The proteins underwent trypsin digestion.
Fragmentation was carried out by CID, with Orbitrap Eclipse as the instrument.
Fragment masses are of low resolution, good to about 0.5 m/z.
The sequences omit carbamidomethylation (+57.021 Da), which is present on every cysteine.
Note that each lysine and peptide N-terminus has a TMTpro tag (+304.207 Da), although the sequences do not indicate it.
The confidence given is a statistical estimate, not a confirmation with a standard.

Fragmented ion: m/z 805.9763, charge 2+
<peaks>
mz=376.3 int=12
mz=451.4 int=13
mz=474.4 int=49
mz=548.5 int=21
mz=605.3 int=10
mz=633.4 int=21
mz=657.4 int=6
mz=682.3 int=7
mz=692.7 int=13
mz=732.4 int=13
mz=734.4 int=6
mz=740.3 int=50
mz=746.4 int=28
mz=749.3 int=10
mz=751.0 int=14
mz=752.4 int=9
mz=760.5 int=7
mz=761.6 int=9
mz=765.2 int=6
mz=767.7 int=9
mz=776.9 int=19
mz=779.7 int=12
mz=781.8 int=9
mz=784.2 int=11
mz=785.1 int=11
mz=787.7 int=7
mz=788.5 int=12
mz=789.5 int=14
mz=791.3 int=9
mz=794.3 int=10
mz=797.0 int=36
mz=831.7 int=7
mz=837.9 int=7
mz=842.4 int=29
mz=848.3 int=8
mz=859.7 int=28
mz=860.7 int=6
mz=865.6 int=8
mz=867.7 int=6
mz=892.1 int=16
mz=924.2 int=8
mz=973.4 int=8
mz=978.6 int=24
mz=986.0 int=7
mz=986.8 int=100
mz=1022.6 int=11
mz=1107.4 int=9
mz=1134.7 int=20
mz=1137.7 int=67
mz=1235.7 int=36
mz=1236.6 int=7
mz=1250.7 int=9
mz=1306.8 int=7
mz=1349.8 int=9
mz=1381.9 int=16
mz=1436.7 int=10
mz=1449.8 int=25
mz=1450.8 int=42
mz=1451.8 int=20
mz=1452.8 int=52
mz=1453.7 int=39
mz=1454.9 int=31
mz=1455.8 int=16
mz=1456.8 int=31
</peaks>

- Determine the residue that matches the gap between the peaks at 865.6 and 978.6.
  Gap 113.0: leucine or isoleucine (L/I), residue mass 113.1.

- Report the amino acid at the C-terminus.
  R (arginine).

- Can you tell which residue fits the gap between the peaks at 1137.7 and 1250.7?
  Observed difference: 113.0. Matching residue: leucine or isoleucine (L/I). Residue mass: 113.1.

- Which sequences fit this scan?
  #1 ATGVLLYDLVSR	near certain, 99%

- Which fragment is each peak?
  y4 at 474.4 | y6 at 752.4 | y7 at 865.6 | y8 at 978.6 | y10 at 1134.7 | y11 at 1235.7 | b1 at 376.3 | b4 at 633.4 | b5 at 746.4 | b6 at 859.7 | b7 at 1022.6 | b8 at 1137.7 | b9 at 1250.7 | b10 at 1349.8 | b11 at 1436.7 | y6-H2O at 734.4 | a4 at 605.3 | a6 at 831.7 | precursor-H2O++ at 797.0 | b6 13C at 860.7 | y11 13C at 1236.6